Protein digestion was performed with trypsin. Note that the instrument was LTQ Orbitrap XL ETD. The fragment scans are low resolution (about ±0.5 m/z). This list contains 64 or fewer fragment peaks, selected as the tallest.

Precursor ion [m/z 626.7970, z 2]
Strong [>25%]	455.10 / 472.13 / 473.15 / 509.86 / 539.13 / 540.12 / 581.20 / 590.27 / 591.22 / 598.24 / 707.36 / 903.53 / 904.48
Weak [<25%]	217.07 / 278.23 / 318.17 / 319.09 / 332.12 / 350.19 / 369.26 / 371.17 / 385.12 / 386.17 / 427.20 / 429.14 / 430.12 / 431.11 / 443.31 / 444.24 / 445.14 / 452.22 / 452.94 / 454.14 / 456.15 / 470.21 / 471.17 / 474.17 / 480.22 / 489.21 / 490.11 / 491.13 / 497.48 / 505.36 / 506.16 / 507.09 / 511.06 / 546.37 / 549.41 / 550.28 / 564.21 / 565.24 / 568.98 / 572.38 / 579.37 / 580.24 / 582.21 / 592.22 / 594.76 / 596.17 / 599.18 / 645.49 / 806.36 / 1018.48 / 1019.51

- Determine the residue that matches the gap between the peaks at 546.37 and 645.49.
  That is a gap of 99.12, so it matches valine (V) (residue mass 99.07).

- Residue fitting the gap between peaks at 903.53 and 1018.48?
  Here the gap is 114.95, a match for aspartate (D) with its residue mass of 115.03.

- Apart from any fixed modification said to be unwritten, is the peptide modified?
  None.

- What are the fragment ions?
  217.07 b2-H2O | 278.23 y2 | 332.12 b3-H2O | 350.19 b3 | 429.14 b4-H2O | 480.22 y4 | 509.86 y9 2+ | 546.37 b5 | 645.49 b6 | 707.36 y6 | 806.36 y7 | 903.53 y8 | 904.48 y8 isotope | 1018.48 y9 | 1019.51 y9 isotope

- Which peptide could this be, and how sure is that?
  FSDPVVQSDMK
Confidence in the match: almost certain, 99%
Close rivals: none in contention

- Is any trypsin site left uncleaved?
  None were missed.

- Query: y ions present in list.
  y2, y4, y6, y7, y8 and y9.

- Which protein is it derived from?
  Heat shock 70 kDa protein (HSP70, P05456), residues 78 to 88; it is shared, with other genes numbering 53.

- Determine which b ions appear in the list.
  b3, b5 and b6.